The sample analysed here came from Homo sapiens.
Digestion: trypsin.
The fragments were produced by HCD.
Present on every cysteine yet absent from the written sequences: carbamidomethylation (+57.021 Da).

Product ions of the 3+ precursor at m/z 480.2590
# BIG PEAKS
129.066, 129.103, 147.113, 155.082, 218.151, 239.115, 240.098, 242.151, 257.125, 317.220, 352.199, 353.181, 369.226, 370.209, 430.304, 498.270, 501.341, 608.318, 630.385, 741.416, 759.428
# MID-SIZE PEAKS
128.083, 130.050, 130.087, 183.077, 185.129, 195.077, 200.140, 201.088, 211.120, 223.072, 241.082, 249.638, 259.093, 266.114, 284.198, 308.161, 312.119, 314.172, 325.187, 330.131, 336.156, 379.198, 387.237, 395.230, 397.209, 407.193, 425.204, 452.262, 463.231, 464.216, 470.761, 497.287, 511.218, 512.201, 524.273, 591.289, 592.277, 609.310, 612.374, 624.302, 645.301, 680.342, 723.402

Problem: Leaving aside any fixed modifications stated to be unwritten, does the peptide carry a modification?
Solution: Modified: yes (cyclisation to pyroglutamate on the N-terminus).

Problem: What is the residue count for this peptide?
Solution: Its length is 13 residues.

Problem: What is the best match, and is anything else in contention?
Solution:
  [Gln->pyro-Glu]-QQLQQAEEALVAK (prob. 99%)

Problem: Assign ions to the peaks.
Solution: 218.151 y2; 240.098 b2; 317.220 y3; 353.181 b3; 501.341 y5; 630.385 y6; 370.209 internal-QLQ; 147.113 y1; 741.416 y7-H2O; 759.428 y7; 129.103 y1-H2O; 430.304 y4; 242.151 internal-QL; 498.270 internal-QLQQ; 257.125 internal-QQ; 312.119 internal-AEE-H2O; 241.082 internal-EE-H2O; 201.088 internal-AE; 130.087 y1-NH3; 612.374 y6-H2O; 183.077 internal-AE-H2O; 463.231 b4-H2O; 325.187 a3; 464.216 b4-NH3; 200.140 y2-H2O; 470.761 y9-H2O(2+); 330.131 internal-AEE; 314.172 internal-EAL; 284.198 internal-ALV; 185.129 internal-AL; 592.277 b5-NH3; 591.289 b5-H2O; 259.093 internal-EE; 223.072 b2-NH3; 336.156 b3-NH3; 680.342 b6

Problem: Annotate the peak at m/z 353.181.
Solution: At m/z 353.181: b3, corresponding to the first 3 residues (QQL), charge 1+.